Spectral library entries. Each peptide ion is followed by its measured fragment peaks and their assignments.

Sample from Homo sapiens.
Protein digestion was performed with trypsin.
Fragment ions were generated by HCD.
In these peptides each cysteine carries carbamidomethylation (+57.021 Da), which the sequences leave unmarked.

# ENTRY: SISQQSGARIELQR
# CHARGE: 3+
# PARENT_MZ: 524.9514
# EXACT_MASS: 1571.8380
            Peak m/z    RelativeIntensity           assignment
--------------------------------------------------------------
             101.071                   42           immonium Q
             105.066                   14
             110.071                   47
             120.080                   48
             128.106                   21
             129.054                   10
             129.064                   11          internal GA
             129.102                   43
             133.126                   21
             136.075                   40
             137.105                   10
             137.116                   46
             147.112                   11
             151.137                   11
             155.126                   11
             173.128                  777                   a2
             175.118                   30                   y1
             199.070                   10
             201.122                  138                   b2
             203.120                   19
             215.139                   12
             216.097                   62          internal SQ
             239.088                   12
             278.190                   35
             301.055                   12
             309.129                   18
             350.658                   11
             367.795                   11
             416.260                   15                   y3
             453.253                   16
             471.777                   19                 y8^2
             506.290                   11             y9-H2O^2
             508.947                   11
             515.292                   95                 y9^2
             519.282                   17           prec-NH3^3
             519.610                   14
             545.294                   15                   y4
             570.806                   40            y10-NH3^2
             579.318                  168                y10^2
             626.829                   11            b12-H2O^2
             634.835                   19            y11-NH3^2
             635.334                   36
             643.346                  107                y11^2
             649.346                   11
             677.856                   20            y12-H2O^2
             678.356                   76            y12-NH3^2
             686.864                  999                y12^2
             687.760                   11
             820.417                   14
             957.464                   15
            1198.616                   15
Assignment confidence: 99%

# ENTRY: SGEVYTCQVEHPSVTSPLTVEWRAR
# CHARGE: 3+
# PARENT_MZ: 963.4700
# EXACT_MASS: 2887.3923
            Peak m/z    RelativeIntensity           assignment
--------------------------------------------------------------
             101.071                   51           immonium Q
             102.055                  164           immonium E
             110.072                  176           immonium H
             120.081                   66
             129.103                   54
             130.050                   48
             136.076                  230           immonium Y
             137.116                  268
             145.061                  255                   b2
             147.114                   50
             155.128                  126
             171.113                   50
             175.120                  160                   y1
             197.129                   54
             201.123                   82          internal VT
             229.120                   67          internal EV
             274.104                  999                   b3
             294.673                  169                 y4^2
             345.178                  161                   a4
             373.172                  335                   b4
             392.146                   56
             536.238                   50                   b5
             564.324                   74                 y9^2
             564.821                   78             y9^2 M+1
             574.384                   63
             607.834                   64                y10^2
             637.281                   66                   b6
             707.892                   55                y12^2
             760.380                   49
             785.064                   54
             785.399                  225
             799.937                  754                y14^2
             800.436                  917            y14^2 M+1
             839.423                  217
             868.470                  411                y15^2
             868.618                   60
             872.770                  196
             909.491                  273
             909.783                   52
             915.784                   51
             932.989                  313                y16^2
             933.488                  396            y16^2 M+1
             957.446                   52
             957.804                  220           prec-NH3^3
             982.523                  298                y17^2
            1038.531                   62
            1046.546                  218                y18^2
            1126.571                  453                y19^2
            1168.579                   69            y20-NH3^2
            1177.103                  389                y20^2
            1177.594                  749            y20^2 M+1
            1181.541                   79
            1244.615                   79
            1250.102                   68            y21-NH3^2
            1250.622                  120
            1258.634                  623                y21^2
            1260.103                  274
            1285.629                   57
            1291.547                   75
            1308.175                   55                y22^2
            1308.652                  188
            1309.636                   69
            2024.677                   50
            2630.296                   57
Assignment confidence: 99%